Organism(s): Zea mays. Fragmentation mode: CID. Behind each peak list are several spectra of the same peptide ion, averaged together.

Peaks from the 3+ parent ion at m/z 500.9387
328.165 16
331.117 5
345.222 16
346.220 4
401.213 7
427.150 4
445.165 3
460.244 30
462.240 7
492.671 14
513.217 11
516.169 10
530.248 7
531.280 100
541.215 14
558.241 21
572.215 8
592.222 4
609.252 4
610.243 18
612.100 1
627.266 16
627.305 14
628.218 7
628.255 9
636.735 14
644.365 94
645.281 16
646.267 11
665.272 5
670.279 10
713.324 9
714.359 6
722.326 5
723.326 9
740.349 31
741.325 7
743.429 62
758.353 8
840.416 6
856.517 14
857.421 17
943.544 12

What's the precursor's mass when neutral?
1499.794 Da, from (m/z − 1.00728) × 3.

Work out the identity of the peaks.
345.222 (y3) | 460.244 (y4) | 531.280 (y5) | 644.365 (y6) | 743.429 (y7) | 856.517 (y8) | 943.544 (y9) | 331.117 (b3) | 445.165 (b4) | 558.241 (b5) | 645.281 (b6) | 758.353 (b7) | 857.421 (b8) | 427.150 (b4-H2O) | 541.215 (b5-NH3) | 627.266 (b6-H2O) | 628.255 (b6-NH3) | 740.349 (b7-H2O) | 741.325 (b7-NH3) | 840.416 (b8-NH3) | 530.248 (a5) | 346.220 (y3 iso1)

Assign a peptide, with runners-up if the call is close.
1) SQDNISIVIADLGR [99%]

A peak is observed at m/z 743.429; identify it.
You are looking at y7 at m/z 743.429, which corresponds to the last 7 residues (VIADLGR), charge 1+.

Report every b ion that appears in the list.
b3, b4, b5, b6, b7 and b8.